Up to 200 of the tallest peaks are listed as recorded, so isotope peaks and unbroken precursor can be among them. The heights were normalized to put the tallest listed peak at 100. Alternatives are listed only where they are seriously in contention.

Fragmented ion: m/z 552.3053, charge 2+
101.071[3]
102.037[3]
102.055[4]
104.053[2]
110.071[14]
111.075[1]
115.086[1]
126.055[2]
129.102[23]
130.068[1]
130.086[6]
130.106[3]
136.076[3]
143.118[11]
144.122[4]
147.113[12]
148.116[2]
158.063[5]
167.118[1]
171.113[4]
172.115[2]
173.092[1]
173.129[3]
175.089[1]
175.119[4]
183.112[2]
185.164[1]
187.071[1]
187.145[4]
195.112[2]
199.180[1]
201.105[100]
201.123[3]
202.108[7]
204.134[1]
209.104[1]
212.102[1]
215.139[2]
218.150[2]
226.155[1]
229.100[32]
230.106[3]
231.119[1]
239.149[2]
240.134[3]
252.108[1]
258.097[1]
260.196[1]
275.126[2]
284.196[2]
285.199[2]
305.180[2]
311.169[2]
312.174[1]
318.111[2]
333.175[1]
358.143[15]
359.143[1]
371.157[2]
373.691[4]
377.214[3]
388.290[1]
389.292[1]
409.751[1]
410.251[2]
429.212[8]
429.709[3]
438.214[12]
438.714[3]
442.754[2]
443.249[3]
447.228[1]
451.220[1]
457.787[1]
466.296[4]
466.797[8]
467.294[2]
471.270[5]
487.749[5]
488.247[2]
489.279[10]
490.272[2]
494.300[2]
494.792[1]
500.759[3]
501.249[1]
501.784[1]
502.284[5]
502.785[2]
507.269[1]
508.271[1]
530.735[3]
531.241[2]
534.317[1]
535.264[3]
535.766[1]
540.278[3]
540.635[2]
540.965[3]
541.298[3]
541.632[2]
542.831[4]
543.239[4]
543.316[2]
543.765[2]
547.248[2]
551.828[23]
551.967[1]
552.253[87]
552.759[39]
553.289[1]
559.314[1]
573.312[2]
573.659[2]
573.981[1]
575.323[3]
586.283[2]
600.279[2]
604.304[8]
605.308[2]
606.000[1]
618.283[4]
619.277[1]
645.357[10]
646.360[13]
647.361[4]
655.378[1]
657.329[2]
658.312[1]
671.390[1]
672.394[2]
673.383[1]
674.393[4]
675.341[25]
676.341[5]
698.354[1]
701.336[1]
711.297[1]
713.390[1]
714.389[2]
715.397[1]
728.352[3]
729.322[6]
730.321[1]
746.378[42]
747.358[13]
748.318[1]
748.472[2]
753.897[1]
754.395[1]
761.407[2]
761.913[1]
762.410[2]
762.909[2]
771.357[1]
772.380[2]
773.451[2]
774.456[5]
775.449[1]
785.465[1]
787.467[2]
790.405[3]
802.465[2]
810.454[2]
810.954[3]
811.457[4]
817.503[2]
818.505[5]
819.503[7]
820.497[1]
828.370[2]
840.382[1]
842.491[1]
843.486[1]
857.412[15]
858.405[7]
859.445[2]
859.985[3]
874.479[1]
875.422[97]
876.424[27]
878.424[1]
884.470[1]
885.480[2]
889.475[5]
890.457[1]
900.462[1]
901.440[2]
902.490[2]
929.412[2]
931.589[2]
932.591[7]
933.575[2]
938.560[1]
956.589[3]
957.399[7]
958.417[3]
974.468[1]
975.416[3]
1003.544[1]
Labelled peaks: 147.113 y1 +K | 204.134 y2 +G | 790.405 y7 | 889.475 y8 +V | 501.784 y9 2+ +L | 215.139 b2 +TL | 443.249 b4 +VE | 129.102 y1-H2O | 130.086 y1-NH3 | 187.145 a2 | 102.055 imm(E) | 130.106 y1-H2O isotope | 148.116 y1 isotope
Peptide: TLVESRVDGK 0.70; alternatively TLDITLQDGK 0.20
The fragments do not clearly separate these candidates.
Observed mass: 1102.596 Da

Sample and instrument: The sample was sourced from Akkermansia muciniphila ATCC BAA-835. The sample: strain: MucT (ATCC BAA-835); material: cells; medium: basal medium; treatment: vehicle control; time: 21 h. Digestion was done with trypsin. Mass spectrometer Orbitrap Exploris 480, fragmentation HCD.